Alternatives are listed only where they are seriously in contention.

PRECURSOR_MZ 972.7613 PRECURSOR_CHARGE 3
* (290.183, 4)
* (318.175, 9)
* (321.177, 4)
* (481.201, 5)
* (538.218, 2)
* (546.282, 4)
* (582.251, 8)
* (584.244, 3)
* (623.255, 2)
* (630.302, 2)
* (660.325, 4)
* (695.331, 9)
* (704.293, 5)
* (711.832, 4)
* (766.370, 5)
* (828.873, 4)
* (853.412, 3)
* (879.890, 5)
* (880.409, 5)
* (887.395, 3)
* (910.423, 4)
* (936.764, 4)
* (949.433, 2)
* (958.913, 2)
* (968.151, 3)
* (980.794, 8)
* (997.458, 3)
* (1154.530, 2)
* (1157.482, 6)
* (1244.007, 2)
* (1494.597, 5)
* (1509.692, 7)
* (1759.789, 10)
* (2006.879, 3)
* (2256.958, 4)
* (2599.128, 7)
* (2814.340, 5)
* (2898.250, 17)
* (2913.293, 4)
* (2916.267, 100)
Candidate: (cam)-FLLDNPYTHTYSYSC(cam)SGSAITC(cam)SSK (leaning)
Annotated peaks: {"321.18": "y(3)+", "481.20": "y(4)+", "582.25": "y(5)+", "695.33": "y(6)+", "766.37": "y(7)+", "853.41": "y(8)+", "910.42": "y(9)+", "997.46": "y(10)+", "1157.48": "y(11)+", "704.29": "y(13)++", "1494.60": "y(14)+", "2256.96": "y(20)+", "2599.13": "y(23)+", "318.18": "b(2)+", "546.28": "b(4)+", "660.33": "b(5)+", "630.30": "b(10)++", "711.83": "b(11)++", "1509.69": "b(12)+", "1759.79": "b(14)+", "880.41": "b(14)++", "2006.88": "b(16)+", "290.18": "a(2)+", "2916.27": "precursor+"}

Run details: Cleavage enzyme: trypsin.